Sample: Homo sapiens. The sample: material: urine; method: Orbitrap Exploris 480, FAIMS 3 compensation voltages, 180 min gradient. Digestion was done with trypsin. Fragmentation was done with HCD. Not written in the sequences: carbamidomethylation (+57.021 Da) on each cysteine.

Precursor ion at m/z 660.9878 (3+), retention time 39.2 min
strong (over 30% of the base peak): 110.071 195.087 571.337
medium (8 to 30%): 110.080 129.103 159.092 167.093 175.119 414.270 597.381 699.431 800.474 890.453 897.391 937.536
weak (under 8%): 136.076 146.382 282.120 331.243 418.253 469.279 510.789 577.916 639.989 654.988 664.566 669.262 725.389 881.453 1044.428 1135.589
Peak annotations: 175.119 (y1) | 571.337 (y4) | 699.431 (y5) | 800.474 (y6) | 937.536 (y7) | 469.279 (y7^2+) | 195.087 (b2) | 282.120 (b3) | 669.262 (b7) | 897.391 (b9) | 1044.428 (b10) | 167.093 (a2) | 654.988 (p-H2O^3+) | 110.071 (Imm-H) | 159.092 (Imm-W)
Hits: {"HGSWGSGLDM[Oxidation]HTKPWIR": "99%"}
Modified residues: oxidation on M10
Theoretical neutral mass: 1979.9424 Da
Precursor mass error: -0.4 ppm
Bond coverage: 9 of 16
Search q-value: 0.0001
Protein: S-methylmethionine--homocysteine S-methyltransferase BHMT2 (BHMT2, Q9H2M3)
Position in protein: 319-335
Organism: Homo sapiens
Neutral mass: 1979.942 Da
Order taken from the database: H1-G2, W4-G7, L8-D9, P14-I16